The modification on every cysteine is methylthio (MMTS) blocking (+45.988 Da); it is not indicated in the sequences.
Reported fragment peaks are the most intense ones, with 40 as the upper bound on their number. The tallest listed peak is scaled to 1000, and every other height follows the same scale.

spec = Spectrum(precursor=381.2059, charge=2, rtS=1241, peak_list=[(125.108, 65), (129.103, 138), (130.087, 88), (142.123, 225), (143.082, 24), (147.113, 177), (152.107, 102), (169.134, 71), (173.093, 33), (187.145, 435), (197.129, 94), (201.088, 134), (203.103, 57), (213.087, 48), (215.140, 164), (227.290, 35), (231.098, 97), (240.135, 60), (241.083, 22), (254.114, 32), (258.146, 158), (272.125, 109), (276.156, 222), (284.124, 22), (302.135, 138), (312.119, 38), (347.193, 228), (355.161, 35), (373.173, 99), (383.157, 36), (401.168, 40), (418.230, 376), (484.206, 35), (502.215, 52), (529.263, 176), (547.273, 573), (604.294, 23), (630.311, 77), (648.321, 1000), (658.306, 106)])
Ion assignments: [(147.113, "y1"), (276.156, "y2"), (347.193, "y3"), (418.230, "y4"), (547.273, "y5"), (648.321, "y6"), (215.140, "b2"), (129.103, "y1-18"), (130.087, "y1-17"), (258.146, "y2-18"), (529.263, "y5-18"), (630.311, "y6-18"), (197.129, "b2-18"), (187.145, "a2"), (143.082, "int. AA"), (173.093, "int. EA-28"), (201.088, "int. EA"), (203.103, "int. TE-28"), (213.087, "int. TE-18"), (231.098, "int. TE"), (254.114, "int. EAA-18"), (272.125, "int. EAA"), (284.124, "int. TEA-18"), (302.135, "int. TEA"), (373.173, "int. TEAA"), (401.168, "int. EAAE")]
Rank 1: LTEAAEK - 99%
PTMs: none; Chemical formula: C32H56N8O13; Precursor mass error: +0.7 ppm; Cleavages seen: 6 of 6; Observed mass: 760.397 Da

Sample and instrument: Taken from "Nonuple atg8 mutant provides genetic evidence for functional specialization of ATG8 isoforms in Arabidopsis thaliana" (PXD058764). The sample material stems from Arabidopsis thaliana. The study tests whether the nine ATG8 isoforms of Arabidopsis thaliana have specialised functions, using a nonuple atg8 mutant complemented with single isoforms. Proximity labelling proteomics (TurboID fused to ATG8A or ATG8H, with TurboID alone as control) in seedlings under nitrogen starvation or control medium identifies isoform-specific interactors. The sample: strain: Col-0; material: seedlings, 7-day-old; extract: streptavidin pull-down of biotinylated proteins, on-bead trypsin digest. The proteins were cleaved with trypsin. Spectra were acquired by HCD fragmentation; the instrument was Orbitrap Exploris 480.